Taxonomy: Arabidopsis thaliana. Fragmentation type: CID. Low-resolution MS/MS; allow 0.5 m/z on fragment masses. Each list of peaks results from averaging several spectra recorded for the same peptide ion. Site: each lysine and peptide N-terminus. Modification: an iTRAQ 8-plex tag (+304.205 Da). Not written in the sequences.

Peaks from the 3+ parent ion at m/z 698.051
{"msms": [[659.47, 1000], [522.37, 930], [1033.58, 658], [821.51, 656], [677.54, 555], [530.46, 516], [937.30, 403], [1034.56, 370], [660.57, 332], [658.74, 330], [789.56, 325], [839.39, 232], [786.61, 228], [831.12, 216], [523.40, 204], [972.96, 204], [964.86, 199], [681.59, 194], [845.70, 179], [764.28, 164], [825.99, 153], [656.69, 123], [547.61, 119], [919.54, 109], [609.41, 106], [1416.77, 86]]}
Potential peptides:
1. EIELEDGETIHAK | secure, 99%
Intensity explained: 59%
Species: Arabidopsis thaliana
Assignments: y2 522.37, y2 iso1 523.40, y7++ 530.46, y3 659.47, y3 iso1 660.57, b4 789.56, b12++ 821.51, b6 1033.58, b6 iso1 1034.56, y10 1416.77